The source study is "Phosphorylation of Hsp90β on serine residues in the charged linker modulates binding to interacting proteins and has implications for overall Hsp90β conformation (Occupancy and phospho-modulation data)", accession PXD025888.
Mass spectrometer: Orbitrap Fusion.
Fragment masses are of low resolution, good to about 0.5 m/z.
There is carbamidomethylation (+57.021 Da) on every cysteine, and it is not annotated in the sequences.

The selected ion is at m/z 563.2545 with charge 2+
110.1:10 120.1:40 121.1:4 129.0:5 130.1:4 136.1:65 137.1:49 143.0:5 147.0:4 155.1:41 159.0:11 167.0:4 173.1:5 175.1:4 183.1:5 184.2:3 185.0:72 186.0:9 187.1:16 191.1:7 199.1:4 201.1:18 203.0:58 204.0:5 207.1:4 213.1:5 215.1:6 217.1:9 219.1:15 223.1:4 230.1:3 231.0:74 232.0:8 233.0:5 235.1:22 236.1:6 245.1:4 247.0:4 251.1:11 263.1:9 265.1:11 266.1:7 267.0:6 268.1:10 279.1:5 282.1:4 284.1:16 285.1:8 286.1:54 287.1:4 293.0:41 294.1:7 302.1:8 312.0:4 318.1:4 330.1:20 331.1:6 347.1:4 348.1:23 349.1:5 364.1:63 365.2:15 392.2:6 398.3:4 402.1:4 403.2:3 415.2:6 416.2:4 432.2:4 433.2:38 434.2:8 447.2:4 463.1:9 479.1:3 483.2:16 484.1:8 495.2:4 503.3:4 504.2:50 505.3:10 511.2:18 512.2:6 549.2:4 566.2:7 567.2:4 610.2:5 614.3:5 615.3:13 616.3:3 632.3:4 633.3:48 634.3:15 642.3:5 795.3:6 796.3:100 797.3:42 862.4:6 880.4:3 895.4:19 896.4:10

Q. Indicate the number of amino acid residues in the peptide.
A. 9 residues.

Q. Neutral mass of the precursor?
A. Take the m/z, subtract 1.00728, multiply what remains by 2, and you get 1124.494 Da.

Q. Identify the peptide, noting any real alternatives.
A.
1. DDVYEAFMK(+8) 0.99

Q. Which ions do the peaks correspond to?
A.
mz,ion
155.1,y1
286.1,y2
433.2,y3
504.2,y4
633.3,y5
796.3,y6
895.4,y7
231.0,b2
330.1,b3
268.1,y2-H2O
615.3,y5-H2O
312.0,b3-H2O
203.0,a2
302.1,a3
120.1,Imm-F
136.1,Imm-Y
434.2,y3+i
505.3,y4+i
634.3,y5+i
797.3,y6+i
896.4,y7+i

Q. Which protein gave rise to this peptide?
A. WW domain-binding protein 11 (WBP11, Q9Y2W2), residues 627 to 635.

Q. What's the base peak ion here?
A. m/z 796.3 is assigned as y6, that is, the last 6 residues (YEAFMK), charge 1+.

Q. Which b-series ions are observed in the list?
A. b2 and b3.

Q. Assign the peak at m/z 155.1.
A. Peak m/z 155.1 -> y1: the last residue (K), charge 1+.